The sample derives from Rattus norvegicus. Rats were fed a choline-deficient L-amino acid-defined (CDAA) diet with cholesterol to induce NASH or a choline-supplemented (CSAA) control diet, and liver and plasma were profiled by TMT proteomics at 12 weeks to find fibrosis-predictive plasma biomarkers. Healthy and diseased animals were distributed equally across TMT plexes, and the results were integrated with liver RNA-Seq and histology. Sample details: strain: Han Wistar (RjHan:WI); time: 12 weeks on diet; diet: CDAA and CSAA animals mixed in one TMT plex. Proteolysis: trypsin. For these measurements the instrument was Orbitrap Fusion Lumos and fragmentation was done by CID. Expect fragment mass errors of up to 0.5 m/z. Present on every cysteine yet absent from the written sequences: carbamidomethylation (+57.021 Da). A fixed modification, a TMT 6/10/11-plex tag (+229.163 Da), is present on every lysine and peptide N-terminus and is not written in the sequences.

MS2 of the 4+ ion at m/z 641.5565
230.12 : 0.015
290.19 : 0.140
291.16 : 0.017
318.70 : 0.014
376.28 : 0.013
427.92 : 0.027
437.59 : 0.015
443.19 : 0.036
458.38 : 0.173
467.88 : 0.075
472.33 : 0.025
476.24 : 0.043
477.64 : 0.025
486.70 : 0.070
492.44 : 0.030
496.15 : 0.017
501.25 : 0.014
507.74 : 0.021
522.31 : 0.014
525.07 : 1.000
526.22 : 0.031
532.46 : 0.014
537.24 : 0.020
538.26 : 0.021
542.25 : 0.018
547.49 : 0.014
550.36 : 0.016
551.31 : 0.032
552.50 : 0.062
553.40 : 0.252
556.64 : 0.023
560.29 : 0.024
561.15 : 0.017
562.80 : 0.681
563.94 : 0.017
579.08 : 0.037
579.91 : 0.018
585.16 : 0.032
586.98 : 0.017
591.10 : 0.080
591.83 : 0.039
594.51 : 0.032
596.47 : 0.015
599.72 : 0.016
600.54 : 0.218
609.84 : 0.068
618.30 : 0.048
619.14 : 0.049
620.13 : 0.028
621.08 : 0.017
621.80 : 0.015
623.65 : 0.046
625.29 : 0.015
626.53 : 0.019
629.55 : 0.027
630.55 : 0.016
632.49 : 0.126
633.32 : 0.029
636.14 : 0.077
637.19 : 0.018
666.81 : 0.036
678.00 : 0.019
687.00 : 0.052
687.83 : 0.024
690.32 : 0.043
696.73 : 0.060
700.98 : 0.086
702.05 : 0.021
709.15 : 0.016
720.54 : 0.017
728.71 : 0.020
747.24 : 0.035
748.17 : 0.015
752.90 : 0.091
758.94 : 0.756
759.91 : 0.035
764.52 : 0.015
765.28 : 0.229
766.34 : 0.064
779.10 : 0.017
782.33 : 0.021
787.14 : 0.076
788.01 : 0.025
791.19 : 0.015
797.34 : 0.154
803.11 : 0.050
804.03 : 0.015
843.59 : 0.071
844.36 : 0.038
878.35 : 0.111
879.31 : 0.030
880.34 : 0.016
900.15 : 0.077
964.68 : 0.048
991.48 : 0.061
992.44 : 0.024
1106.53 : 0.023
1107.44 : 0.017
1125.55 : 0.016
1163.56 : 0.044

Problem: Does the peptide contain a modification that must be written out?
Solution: None.

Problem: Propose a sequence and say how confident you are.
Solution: INKECCHGDLLECADDR
ID confidence: firm
Competing matches: n/a

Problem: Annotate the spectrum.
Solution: 290.19 [y(2)], 476.24 [y(4)], 636.14 [y(5)], 765.28 [y(6)], 878.35 [y(7)], 991.48 [y(8)], 1106.53 [y(9)], 1163.56 [y(10)], 472.33 [b(4)(2+)], 632.49 [b(6)(2+)], 700.98 [b(7)(2+)], 525.07 [b(9)(3+)], 843.59 [b(10)(2+)], 562.80 [b(10)(3+)], 900.15 [b(11)(2+)], 600.54 [b(11)(3+)], 964.68 [b(12)(2+)], 758.94 [b(15)(3+)], 797.34 [b(16)(3+)], 618.30 [y(5)-18], 747.24 [y(6)-18], 637.19 [y(5) M+1], 748.17 [y(6)-18 M+1], 766.34 [y(6) M+1], 879.31 [y(7) M+1], 992.44 [y(8) M+1], 1107.44 [y(9) M+1]

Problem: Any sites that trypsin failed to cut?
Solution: 1 found, after K3.

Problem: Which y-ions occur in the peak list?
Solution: y2, y4, y5, y6, y7, y8, y9 and y10.

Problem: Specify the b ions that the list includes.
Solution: b4, b6, b7, b9, b10, b11, b12, b15 and b16.